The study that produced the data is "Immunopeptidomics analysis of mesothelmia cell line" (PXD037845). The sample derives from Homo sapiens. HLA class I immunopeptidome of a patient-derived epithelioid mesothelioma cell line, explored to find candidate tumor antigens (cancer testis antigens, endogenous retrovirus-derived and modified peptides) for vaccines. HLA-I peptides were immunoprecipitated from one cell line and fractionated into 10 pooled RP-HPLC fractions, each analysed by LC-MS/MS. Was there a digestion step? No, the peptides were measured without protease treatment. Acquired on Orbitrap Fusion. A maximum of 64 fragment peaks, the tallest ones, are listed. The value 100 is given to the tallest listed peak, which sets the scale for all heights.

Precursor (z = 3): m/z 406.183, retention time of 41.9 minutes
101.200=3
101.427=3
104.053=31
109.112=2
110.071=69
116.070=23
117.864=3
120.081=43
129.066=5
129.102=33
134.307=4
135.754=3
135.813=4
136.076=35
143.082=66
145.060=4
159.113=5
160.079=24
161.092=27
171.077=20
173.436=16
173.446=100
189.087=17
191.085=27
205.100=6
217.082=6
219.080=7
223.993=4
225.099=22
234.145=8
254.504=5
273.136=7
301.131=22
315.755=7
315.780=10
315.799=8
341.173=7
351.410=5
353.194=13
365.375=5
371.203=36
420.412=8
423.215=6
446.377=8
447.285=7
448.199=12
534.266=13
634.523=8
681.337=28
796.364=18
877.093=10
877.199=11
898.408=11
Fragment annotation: 104.053 is imm(M); 110.071 is imm(H); 120.081 is imm(F); 129.102 is y1-18; 136.076 is imm(Y); 161.092 is a2; 171.077 is b2-18; 189.087 is b2; 191.085 is int. SM-28; 217.082 is int. TD; 219.080 is int. SM; 225.099 is int. HS; 234.145 is y2; 273.136 is int. YH-28; 301.131 is int. YH; 341.173 is y5^2+; 353.194 is y3-18; 371.203 is y3; 448.199 is int. FYH; 534.266 is y4; 681.337 is y5; 796.364 is y6
Sequence: TSMTDFYHSK [99%]
Share of listed intensity explained: 57%
Backbone bonds with an ion: 6 of 9
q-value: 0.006
Protein match: Cyclin-dependent kinase inhibitor 1 (CDKN1A, P38936)
Position in protein: 145-154
Species: Homo sapiens
Measured neutral mass: 1215.527 Da